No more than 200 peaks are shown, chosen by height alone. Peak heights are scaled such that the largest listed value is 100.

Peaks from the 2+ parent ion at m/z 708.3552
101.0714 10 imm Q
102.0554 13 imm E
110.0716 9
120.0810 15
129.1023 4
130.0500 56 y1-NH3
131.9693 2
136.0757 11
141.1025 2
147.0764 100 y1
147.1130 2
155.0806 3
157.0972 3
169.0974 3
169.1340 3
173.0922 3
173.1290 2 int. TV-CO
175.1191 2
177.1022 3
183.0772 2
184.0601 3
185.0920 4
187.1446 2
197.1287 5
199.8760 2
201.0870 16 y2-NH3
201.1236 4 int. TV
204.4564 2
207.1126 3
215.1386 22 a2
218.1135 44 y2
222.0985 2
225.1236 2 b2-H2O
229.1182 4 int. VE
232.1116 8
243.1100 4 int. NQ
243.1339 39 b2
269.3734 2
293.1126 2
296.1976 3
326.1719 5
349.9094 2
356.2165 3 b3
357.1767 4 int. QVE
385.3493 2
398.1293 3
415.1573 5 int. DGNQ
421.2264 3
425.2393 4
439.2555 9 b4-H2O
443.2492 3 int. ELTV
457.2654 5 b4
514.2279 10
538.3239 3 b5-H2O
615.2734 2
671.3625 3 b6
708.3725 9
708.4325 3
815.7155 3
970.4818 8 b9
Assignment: IELTVDGNQVEAQ
Chance of being right: 0.99
Mods: none
Molecular formula: C59H98N16O24
Precursor error: +1.3 ppm
Backbone bonds with an ion: 7 of 12
Protein: Laminin subunit alpha-2 (LAMA2, P24043)
Protein's organism: Homo sapiens
Neutral mass: 1414.696 Da
Order not fixed by the main ion series: I1-E2, V5-D6, G7-Q9, V10-E11

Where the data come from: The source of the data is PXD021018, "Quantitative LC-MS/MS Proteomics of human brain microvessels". The sample analysed here came from Homo sapiens. Experimental condition: material: brain microvessels; extract: tryptic peptides (FASP). Digestion of the proteins employed trypsin. The mass spectrometer used was Q Exactive HF, with HCD as the fragmentation method.